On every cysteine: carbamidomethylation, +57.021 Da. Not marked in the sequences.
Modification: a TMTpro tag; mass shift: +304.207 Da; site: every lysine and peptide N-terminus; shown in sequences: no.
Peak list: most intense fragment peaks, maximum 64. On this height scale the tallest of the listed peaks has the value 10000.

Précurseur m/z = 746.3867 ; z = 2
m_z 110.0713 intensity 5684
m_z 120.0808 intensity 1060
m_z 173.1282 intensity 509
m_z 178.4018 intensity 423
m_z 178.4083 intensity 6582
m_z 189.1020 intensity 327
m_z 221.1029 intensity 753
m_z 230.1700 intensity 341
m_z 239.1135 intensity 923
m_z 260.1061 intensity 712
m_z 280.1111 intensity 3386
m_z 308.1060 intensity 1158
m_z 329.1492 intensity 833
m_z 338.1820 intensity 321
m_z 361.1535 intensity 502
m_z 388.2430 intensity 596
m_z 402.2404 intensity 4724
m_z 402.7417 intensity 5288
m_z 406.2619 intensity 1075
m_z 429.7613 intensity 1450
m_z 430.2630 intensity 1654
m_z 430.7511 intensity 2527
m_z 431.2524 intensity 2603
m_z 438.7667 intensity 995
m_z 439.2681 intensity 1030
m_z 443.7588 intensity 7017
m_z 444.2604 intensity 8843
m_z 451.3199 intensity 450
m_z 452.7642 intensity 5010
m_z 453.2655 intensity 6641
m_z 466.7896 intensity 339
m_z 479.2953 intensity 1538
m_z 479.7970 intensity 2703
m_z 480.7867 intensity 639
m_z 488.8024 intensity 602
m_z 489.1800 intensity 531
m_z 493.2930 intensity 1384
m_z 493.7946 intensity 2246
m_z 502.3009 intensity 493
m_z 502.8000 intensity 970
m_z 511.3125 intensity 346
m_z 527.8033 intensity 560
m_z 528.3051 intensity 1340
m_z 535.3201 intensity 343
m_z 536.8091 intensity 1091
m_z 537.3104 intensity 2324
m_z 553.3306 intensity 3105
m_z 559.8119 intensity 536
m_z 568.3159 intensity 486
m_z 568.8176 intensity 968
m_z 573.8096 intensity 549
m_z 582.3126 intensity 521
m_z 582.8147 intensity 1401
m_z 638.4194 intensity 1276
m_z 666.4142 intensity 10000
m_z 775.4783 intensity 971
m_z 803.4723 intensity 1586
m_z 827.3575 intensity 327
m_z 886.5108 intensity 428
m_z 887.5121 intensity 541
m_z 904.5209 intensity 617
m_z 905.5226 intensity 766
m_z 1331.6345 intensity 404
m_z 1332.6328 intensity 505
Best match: TFLHTVCFY 99%
Modifications: only the fixed ones | Formula: C65[13C]7H103N13[15N]2O17S | Error: +2.4 ppm | Cleavages seen: 7 of 8
Marked peaks: immonium H 110.07, immonium F 120.08, y2 329.15, HTV internal 338.18, TVC internal 361.15, b4++ 402.24, b1 406.26, b5-H2O++ 443.76, b5++ 452.76, y3 489.18, b6-H2O++ 493.29, b6++ 502.30, b2-H2O 535.32, b2 553.33, b7++ 582.31, a3 638.42, b3 666.41, a4 775.48, b4 803.47, b5-H2O 886.51, b5 904.52

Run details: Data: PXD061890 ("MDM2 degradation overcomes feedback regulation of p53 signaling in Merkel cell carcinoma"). The origin of the sample is Homo sapiens. Digestion was done with trypsin. Acquisition: HCD on Orbitrap Fusion Lumos.